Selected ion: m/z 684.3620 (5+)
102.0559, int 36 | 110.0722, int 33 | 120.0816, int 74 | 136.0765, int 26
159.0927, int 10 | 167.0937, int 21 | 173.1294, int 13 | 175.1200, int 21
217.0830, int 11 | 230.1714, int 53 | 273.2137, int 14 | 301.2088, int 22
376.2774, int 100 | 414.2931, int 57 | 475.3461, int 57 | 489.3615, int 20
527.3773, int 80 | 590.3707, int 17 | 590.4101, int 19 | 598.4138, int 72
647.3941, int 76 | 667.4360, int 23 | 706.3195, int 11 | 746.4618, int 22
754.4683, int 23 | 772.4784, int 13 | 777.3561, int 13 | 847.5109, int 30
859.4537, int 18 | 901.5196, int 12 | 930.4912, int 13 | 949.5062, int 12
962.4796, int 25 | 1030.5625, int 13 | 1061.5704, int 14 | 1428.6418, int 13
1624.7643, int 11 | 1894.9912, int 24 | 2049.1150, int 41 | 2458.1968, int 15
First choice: [TMT6plex]-ALLASSEEFENVQHHLGDH[Carbamidomethyl]GITVGDVK[TMT6plex]
Probability: 25%
Alternatives: [TMT6plex]-ALLASSEEFENVQH[Carbamidomethyl]HLGDHGITVGDVK[TMT6plex], probability 25%; [TMT6plex]-ALLASSEEFENVQHH[Carbamidomethyl]LGDHGITVGDVK[TMT6plex], probability 20%
The fragments leave the site open.
Annotated peaks for the first candidate: 376.28 is y1 | 527.38 is b3 | 647.39 is y4 | 120.08 is imm F | 598.41 is b4 | 475.35 is y2 | 414.29 is b2 | 230.17 is intact tag | 102.06 is imm E | 110.07 is imm H | 847.51 is y6 | 754.47 is b6-H2O | 667.44 is b5-H2O | 301.21 is b1 | 746.46 is y5 | 590.37 is y3 | 2458.20 is b20 | 273.21 is a1 | 772.48 is b6 | 1030.56 is b8 | 901.52 is b7 | 217.08 is int. SE

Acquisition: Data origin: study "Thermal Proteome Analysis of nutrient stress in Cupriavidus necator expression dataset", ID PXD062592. This sample is of Cupriavidus necator H16 origin. Sample conditions: strain: H16; material: cells. enzyme=trypsin. Instrument used: Q Exactive. Fragment peaks have been charge-reduced to 1+ wherever their charge could be determined.